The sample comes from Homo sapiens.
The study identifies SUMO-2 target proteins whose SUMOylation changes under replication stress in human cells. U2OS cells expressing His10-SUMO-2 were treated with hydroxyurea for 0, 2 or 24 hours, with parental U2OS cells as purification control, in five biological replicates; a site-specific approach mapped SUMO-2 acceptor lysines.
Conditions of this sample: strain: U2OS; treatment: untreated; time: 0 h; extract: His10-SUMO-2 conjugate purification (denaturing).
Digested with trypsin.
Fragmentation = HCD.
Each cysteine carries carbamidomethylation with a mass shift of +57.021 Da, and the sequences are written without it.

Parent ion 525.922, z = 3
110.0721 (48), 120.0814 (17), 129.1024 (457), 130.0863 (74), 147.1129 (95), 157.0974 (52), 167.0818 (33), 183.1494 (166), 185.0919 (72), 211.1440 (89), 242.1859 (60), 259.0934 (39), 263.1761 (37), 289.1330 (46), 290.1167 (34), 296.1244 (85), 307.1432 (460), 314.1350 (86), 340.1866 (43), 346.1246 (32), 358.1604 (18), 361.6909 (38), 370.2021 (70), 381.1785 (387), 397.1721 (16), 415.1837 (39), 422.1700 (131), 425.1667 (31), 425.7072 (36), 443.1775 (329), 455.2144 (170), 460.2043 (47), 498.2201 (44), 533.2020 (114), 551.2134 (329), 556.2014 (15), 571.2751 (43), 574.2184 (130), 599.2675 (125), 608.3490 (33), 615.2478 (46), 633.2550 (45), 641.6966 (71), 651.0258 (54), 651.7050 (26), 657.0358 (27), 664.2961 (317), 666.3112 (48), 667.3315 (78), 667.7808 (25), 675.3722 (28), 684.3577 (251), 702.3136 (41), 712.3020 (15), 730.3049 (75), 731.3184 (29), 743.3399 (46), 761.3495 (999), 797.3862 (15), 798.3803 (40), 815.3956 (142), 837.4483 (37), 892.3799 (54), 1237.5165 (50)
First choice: LKPSEEMPLEDCK - 0.90
Modifications: only the fixed ones | Elemental formula: C66H110N16O24S2 | Explained intensity: 82% | Backbone bonds with an ion: 9 of 12 | Precursor neutral mass: 1574.744 Da | Order not shown by the fragments: L1-K2, S4-E6
Peaks accounted for: 147.1129 y1 | 307.1432 y2 | 422.1700 y3 | 551.2134 y4 | 664.2961 y5 | 761.3495 y6 | 381.1785 y6²⁺ | 1237.5165 y10 | 667.7808 y11²⁺ | 242.1859 b2 | 684.3577 b6 | 815.3956 b7 | 129.1024 y1-H2O | 130.0863 y1-NH3 | 289.1330 y2-H2O | 290.1167 y2-NH3 | 533.2020 y4-H2O | 743.3399 y6-H2O | 667.3315 b6-NH3 | 797.3862 b7-H2O | 157.0974 int(PS-CO) | 167.0818 int(PS-H2O) | 183.1494 int(PL-CO) | 185.0919 int(PS) | 211.1440 int(PL) | 259.0934 int(EE) | 296.1244 int(PSE-H2O) | 314.1350 int(PSE) | 340.1866 int(PLE) | 346.1246 int(SEE) | 358.1604 int(LED) | 443.1775 int(PSEE) | 455.2144 int(PLED) | 574.2184 int(PSEEM) | 615.2478 int(PLEDC)